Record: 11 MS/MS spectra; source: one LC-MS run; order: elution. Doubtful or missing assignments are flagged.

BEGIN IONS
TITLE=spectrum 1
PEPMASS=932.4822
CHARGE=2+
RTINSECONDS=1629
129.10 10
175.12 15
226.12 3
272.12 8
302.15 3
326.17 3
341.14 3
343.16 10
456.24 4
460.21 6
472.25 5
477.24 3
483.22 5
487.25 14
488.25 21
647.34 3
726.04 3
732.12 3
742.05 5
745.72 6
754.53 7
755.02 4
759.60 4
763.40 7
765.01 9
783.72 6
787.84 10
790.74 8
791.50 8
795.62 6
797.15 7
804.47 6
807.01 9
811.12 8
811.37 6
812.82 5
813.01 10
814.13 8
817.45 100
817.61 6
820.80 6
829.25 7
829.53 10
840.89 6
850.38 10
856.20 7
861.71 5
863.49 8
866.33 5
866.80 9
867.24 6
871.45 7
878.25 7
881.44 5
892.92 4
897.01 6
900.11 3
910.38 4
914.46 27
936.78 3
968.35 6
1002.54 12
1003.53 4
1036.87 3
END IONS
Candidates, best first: unknown

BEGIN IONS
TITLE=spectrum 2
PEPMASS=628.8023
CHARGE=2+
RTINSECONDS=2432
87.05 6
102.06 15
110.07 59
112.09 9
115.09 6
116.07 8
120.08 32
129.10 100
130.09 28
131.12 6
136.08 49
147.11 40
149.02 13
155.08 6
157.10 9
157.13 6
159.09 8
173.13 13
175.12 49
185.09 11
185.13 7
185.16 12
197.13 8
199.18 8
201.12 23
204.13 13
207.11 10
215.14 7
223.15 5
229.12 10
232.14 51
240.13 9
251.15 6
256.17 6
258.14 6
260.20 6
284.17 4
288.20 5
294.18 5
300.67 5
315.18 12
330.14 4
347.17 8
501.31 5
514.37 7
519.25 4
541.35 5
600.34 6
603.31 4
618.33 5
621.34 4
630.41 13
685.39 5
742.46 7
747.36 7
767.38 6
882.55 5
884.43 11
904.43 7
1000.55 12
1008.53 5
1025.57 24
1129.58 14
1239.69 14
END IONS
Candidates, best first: not identified

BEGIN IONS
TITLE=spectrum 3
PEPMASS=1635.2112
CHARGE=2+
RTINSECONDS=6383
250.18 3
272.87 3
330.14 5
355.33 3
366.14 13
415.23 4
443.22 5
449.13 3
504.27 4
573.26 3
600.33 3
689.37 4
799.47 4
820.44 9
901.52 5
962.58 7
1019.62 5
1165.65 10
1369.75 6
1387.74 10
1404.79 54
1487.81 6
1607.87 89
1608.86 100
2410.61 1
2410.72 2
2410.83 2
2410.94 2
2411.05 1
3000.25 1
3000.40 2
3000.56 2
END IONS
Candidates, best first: no reliable match

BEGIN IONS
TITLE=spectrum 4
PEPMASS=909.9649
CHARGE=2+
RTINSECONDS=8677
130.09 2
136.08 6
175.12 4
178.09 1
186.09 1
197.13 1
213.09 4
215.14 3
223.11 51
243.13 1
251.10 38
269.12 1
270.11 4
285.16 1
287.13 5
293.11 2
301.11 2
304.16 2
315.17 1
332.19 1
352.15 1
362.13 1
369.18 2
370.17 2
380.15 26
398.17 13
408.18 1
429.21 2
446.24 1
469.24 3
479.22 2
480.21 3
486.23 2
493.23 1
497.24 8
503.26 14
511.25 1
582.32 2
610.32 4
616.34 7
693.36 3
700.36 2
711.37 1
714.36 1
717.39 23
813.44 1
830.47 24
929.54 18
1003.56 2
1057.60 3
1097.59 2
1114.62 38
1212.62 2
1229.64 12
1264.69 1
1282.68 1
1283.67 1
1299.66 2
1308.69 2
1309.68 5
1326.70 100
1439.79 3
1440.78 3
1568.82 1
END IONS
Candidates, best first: none found

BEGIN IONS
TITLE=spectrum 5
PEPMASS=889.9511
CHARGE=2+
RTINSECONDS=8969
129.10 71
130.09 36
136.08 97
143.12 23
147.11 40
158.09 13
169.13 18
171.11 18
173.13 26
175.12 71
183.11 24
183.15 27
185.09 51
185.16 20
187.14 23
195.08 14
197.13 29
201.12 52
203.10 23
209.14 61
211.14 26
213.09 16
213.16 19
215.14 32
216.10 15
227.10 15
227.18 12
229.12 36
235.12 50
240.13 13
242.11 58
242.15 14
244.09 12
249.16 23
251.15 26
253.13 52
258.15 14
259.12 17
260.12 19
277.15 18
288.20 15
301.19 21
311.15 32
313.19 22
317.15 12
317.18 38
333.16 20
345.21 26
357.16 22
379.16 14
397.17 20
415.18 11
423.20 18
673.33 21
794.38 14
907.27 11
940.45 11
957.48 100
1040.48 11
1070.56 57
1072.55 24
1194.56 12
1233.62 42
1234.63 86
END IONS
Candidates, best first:
1. ETTTLYIGNLSFYTR (prob. 90%)
PTMs: none | Precursor mass error: -0.6 ppm | Bond coverage: 5 of 14 | From protein: Nuclear cap-binding protein subunit 2 (A0A3Q0KS65) | Species: Schistosoma mansoni
Peaks accounted for: y1 175.12; y5 673.33; y8 957.48; y9 1070.56; y10 1233.62; y1-NH3 158.09; y8-NH3 940.45; b2-H2O 213.09; b4-H2O 415.18; a2 203.10; imm. Y 136.08

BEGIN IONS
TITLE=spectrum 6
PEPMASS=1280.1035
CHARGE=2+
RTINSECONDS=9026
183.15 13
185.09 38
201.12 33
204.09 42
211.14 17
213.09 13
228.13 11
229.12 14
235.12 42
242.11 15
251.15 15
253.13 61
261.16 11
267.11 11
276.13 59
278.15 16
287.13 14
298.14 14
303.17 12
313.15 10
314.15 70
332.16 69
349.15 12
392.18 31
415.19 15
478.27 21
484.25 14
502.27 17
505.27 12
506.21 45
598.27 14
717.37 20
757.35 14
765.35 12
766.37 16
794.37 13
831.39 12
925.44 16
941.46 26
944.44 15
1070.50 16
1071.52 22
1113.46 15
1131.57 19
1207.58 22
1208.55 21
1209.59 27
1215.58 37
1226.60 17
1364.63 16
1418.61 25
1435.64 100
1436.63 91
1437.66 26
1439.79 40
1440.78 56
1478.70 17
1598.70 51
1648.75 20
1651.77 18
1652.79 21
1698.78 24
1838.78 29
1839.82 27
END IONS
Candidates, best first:
1. DLYLASAQVYPPVYASEADNC[Carbamidomethyl]GR (prob. 50%)
Peaks accounted for: y4 506.21; y13 1435.64; y14 1598.70; b2 229.12; b3 392.18; b4 505.27; y13-NH3 1418.61; a2 201.12

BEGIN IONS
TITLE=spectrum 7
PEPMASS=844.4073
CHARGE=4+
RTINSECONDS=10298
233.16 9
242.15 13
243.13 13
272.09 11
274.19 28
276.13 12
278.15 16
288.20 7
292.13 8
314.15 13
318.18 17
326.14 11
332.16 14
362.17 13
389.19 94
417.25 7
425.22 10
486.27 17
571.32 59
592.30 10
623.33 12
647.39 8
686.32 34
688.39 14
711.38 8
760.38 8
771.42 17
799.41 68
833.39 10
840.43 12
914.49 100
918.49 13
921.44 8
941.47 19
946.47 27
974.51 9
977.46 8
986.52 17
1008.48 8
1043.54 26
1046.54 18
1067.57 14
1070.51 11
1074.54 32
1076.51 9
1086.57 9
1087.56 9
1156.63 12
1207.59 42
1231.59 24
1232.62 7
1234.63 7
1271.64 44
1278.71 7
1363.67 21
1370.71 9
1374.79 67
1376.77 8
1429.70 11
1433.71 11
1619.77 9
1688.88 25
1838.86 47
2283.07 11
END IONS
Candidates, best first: not identified

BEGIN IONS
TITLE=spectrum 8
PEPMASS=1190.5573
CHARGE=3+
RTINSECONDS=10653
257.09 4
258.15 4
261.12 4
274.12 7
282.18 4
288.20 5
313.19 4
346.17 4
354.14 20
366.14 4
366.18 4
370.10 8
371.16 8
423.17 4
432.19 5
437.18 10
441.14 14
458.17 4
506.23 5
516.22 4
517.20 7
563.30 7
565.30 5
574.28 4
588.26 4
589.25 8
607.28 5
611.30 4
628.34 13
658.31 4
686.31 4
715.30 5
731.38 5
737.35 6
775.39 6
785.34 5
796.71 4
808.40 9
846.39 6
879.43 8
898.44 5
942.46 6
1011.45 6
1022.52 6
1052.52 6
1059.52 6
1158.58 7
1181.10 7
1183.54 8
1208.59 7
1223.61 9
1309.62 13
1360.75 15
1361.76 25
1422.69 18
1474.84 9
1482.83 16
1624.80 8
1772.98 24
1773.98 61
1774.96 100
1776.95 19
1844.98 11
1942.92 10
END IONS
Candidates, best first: not identified

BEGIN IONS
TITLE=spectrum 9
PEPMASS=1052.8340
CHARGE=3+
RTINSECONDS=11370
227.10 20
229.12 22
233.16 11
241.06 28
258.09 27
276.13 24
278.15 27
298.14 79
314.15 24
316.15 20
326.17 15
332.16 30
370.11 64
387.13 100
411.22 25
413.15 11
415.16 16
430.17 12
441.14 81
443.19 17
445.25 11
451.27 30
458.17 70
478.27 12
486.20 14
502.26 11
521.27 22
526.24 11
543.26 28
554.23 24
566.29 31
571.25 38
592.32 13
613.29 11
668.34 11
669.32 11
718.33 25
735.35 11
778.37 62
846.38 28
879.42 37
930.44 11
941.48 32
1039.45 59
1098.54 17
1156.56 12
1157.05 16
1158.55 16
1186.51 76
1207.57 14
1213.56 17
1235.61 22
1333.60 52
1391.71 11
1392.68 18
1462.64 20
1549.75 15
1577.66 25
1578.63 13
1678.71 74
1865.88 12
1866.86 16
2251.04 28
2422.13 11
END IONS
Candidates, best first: no confident match

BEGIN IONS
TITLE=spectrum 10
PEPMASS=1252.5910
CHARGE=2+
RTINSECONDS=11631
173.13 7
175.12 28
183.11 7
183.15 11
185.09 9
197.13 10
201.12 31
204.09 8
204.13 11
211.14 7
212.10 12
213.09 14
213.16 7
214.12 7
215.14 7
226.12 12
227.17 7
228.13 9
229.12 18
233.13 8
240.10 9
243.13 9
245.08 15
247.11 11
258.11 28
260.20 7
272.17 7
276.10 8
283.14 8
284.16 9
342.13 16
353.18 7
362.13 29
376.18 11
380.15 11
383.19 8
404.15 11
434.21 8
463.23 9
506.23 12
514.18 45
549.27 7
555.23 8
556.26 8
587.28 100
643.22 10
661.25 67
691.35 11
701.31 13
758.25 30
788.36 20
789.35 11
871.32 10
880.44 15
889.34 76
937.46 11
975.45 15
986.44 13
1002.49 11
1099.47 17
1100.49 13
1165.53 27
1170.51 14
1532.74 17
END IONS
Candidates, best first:
1. IDYTVADFDSIVYTISNPNNDK (prob. 90%)
PTMs: none | Precursor mass error: -3.2 ppm | Bond coverage: 7 of 21 | From protein: Arp2/3 complex 34 kDa subunit (G4VMP1) | Species: Schistosoma mansoni
Peaks accounted for: y3 376.18; y5 587.28; y6 701.31; y7 788.36; y9 1002.49; y10 1165.53; b2 229.12; a2 201.12

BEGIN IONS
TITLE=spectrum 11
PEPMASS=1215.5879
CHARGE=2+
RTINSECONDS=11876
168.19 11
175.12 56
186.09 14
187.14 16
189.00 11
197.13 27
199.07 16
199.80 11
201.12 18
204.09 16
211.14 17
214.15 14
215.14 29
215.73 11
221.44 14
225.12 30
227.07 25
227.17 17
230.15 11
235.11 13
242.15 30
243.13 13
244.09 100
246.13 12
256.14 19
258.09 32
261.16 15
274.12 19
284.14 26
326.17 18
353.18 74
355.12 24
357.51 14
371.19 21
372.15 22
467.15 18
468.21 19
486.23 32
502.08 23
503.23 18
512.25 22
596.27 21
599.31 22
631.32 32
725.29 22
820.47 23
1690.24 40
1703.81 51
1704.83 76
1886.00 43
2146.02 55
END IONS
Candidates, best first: no peptide assigned

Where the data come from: The biological material was derived from Schistosoma mansoni. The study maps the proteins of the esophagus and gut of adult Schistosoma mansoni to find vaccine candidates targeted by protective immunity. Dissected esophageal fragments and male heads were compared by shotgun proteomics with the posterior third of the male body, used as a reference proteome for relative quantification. Sample details: material: male posterior third (back end); time: adult, 45 days after mouse infection; sex: male. The enzyme used for digestion was trypsin.